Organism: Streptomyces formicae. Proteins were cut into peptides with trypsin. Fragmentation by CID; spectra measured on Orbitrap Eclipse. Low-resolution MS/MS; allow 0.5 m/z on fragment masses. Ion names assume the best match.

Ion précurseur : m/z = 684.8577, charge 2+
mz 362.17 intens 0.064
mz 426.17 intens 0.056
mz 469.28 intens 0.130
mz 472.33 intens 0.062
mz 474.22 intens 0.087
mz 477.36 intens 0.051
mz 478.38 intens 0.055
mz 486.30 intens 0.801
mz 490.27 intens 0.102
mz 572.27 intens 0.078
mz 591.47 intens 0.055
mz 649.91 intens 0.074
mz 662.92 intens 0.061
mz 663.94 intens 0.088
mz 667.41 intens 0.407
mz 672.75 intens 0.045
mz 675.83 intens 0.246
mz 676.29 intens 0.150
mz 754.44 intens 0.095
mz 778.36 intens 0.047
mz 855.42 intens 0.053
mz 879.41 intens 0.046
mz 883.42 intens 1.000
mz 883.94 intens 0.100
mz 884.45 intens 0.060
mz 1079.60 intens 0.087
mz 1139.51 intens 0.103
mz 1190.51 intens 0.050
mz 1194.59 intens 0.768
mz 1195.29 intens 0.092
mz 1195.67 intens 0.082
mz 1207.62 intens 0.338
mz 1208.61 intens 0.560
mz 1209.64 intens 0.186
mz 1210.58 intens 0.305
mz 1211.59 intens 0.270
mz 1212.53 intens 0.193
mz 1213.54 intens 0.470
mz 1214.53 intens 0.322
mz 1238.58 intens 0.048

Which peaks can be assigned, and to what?
486.30 [y(4)], 778.36 [y(6)], 879.41 [y(7)], 362.17 [b(1)], 490.27 [b(2)], 591.47 [b(3)], 754.44 [b(4)], 883.42 [b(5)], 1079.60 [b(7)], 1194.59 [b(8)], 469.28 [y(4)-17], 472.33 [b(2)-18], 855.42 [a(5)], 675.83 [precursor-18^2]

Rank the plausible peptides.
(+304.21)-GQTYEPVDR
Estimated probability: 99%
Not ruled out: none in contention

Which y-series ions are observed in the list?
y4, y6 and y7.

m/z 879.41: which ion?
You are looking at y(7) at m/z 879.41, which corresponds to the last 7 residues (TYEPVDR), charge 1+.

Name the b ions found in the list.
b1, b2, b3, b4, b5, b7 and b8.

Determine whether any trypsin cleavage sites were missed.
Missed cleavages: none.